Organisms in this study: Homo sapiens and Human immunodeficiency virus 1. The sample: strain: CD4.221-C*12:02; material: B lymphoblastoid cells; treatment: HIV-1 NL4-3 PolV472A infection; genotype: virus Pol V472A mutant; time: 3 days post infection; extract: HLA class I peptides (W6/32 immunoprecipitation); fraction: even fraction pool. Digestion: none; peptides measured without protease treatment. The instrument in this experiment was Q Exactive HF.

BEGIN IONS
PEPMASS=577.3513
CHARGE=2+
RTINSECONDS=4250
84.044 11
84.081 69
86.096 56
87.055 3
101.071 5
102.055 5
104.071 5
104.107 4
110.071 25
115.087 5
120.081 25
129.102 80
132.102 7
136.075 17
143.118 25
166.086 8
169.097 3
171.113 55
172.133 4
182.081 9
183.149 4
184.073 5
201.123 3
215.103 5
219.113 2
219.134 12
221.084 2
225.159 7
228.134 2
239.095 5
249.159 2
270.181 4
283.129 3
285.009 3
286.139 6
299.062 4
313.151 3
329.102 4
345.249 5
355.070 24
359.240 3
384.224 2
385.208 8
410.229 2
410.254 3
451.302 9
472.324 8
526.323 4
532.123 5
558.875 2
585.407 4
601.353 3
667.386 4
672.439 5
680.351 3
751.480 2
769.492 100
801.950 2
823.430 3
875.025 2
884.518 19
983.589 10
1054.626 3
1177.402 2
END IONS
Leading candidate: VAVDPSILARL (prob. 0.99)
Modifications: none; Bond coverage: 9 of 10; From protein: Nipped-B-like protein (NIPBL, Q6KC79); Location: 1800-1810; Protein's organism: Homo sapiens; Measured neutral mass: 1152.688 Da
Fragment ions:
Imm-L/I	86.10
y1	132.10
a2	143.12
b2	171.11
internal-SI	201.12
internal-VD	215.10
b3	270.18
internal-AVD	286.14
y3	359.24
b4	385.21
y4	472.32
y5	585.41
y6	672.44
y7-H2O	751.48
y7	769.49
y8	884.52
y9	983.59
y10	1054.63